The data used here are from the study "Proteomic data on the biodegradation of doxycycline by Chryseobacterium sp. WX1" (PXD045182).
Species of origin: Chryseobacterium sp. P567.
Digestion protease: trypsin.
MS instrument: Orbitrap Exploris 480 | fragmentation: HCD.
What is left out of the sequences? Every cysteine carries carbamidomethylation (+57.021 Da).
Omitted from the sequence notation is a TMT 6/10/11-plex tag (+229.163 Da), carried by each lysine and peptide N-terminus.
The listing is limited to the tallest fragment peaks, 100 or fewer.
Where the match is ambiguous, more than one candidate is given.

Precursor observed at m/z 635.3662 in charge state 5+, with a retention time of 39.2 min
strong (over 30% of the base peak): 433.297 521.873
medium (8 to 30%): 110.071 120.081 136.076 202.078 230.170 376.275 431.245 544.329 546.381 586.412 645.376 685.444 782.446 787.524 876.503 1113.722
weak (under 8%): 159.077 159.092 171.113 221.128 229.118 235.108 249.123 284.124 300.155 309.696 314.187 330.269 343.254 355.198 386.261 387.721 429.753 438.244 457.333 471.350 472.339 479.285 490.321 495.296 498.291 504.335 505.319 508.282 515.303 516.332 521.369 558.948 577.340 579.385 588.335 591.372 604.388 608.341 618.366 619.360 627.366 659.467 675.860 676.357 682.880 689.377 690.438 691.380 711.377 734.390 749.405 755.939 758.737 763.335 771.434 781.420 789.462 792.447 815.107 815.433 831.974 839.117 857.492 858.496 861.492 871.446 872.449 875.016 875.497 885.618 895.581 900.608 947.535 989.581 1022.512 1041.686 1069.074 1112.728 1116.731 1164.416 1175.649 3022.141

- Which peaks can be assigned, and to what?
  110.071 H immonium
120.081 F immonium
230.170 whole tag
284.124 internal-PDA
376.275 y1
431.245 b2
433.297 y2
516.332 a3
544.329 b3
546.381 y3
627.366 b4-H2O
645.376 b4
659.467 y4
755.939 b9(2+)
787.524 y6
792.447 b5
815.107 b19(3+)
831.974 y15(2+)
900.608 y7
1022.512 b7-H2O

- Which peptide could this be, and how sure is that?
  SNITFTM(ox)IKPDAVADGHIGAILGK
P(correct): 0.99
Alternative assignments: none

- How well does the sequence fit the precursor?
  The calculated m/z comes out at 635.3660, for an error of +0.4 ppm.